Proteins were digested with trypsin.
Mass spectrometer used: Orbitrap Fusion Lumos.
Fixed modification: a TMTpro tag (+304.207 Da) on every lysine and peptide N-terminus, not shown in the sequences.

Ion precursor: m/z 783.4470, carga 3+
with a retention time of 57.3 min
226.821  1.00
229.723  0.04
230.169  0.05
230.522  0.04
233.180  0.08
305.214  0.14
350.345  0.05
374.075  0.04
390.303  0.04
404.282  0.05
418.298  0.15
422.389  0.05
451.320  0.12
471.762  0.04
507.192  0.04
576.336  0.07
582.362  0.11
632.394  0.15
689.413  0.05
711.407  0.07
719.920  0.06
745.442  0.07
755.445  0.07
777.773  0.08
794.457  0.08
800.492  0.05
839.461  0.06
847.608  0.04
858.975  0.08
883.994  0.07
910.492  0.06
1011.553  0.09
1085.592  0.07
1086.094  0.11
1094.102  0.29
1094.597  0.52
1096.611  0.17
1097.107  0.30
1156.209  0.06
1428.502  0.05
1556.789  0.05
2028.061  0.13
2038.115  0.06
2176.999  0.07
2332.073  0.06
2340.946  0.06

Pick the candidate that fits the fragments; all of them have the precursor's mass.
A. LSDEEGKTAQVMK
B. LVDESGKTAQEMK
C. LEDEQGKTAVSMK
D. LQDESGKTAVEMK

B
b and y ion matches: 4 for A, 13 for B, 4 for C and 5 for D.

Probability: 0.99
Peak assignments: {"whole tag": 305.214, "a_1": 390.303, "b_1": 418.298, "y_1": 451.320, "y_2": 582.362, "b_3": 632.394, "y_3": 711.407, "b_8++": 719.920, "b_9++": 755.445, "parent-NH3+++": 777.773, "y_9++": 794.457, "y_4": 839.461, "y_10++": 858.975, "b_11++": 883.994, "y_5": 910.492, "y_6": 1011.553}